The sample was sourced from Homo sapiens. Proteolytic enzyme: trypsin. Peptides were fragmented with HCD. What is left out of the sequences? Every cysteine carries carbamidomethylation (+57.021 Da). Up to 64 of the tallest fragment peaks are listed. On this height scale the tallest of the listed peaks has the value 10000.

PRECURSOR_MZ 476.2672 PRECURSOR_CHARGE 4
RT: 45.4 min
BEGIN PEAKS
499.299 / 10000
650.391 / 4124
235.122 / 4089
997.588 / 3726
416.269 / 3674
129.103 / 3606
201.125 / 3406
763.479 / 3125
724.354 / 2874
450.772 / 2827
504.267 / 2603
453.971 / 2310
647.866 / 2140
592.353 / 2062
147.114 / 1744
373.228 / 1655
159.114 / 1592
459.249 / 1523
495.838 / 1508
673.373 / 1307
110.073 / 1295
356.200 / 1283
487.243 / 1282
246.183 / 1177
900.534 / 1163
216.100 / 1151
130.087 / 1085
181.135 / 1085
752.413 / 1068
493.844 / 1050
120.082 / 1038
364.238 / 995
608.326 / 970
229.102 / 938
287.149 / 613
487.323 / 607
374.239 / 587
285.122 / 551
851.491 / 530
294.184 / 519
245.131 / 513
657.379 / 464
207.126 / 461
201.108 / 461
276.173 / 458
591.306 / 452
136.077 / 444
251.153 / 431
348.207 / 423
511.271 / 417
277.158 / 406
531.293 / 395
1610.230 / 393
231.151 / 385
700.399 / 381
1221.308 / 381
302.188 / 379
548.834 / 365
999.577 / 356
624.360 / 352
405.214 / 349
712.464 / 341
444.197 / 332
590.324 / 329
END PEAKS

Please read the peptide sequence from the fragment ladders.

The neutral mass calculated from the precursor m/z 476.2672 and charge 4+ is 1901.040 Da.

Reading the y ions from the C-terminus, with water plus a proton (19.018) as the start:
y1 147.114: +128.096 = K
y2 246.183: +99.069 = V
y3 374.239: +128.056 = Q
y4 487.323: +113.084 = L/I
y5 650.391: +163.068 = Y
y6 763.479: +113.088 = L/I
y7 900.534: +137.055 = H
y8 997.588: +97.054 = P
From the last y ion to the whole peptide (MH+): 904.46 = a gap that this step does not resolve

b series, N-terminal end first, starting from the mass of a proton (1.007):
b2 276.173: +275.166 = a gap (could be F + K, in either order)
b3 373.228: +97.055 = P
b4 504.267: +131.039 = M
b5 591.306: +87.039 = S

Given the precursor mass, the b ion at 591.306 and the y ion at 997.588 break bonds that are 314.16 apart: a gap (could be K + W, in either order)

That gives <gap 275.166>PMS<gap 314.16>PHLYLQVK; these steps do not settle the rest. Mass does not tell L from I, so L stands for either.

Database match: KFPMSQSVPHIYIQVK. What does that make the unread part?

Gap 275.166 -> KF (275.163)
Gap 314.16 -> QSV (314.159)
Total: 1901.023 Da calculated, 1901.040 Da from the precursor.

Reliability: 99%
Fragment matches:
y(1) 147.114
y(2) 246.183
y(3) 374.239
y(4) 487.323
y(5) 650.391
y(6) 763.479
y(7) 900.534
y(7)(2+) 450.772
y(8) 997.588
y(8)(2+) 499.299
y(9)(2+) 548.834
y(10)(2+) 592.353
b(2) 276.173
b(3) 373.228
b(4) 504.267
b(5) 591.306
y(1)-H2O 129.103
y(1)-NH3 130.087
y(11)-NH3(2+) 647.866
b(3)-NH3 356.200
b(4)-NH3 487.243
b(5)-H2O(2+) 287.149
int PM-CO 201.108
int PH-CO 207.126
int SQ 216.100
int PM 229.102
int PH 235.122
int FP 245.131
int HI 251.153
int IY 277.158
int PHI 348.207
int YIQ 405.214
int PMSQ 444.197
int PHIY 511.271
int PHIYIQ 752.413
imm. H 110.073
imm. F 120.082
imm. Y 136.077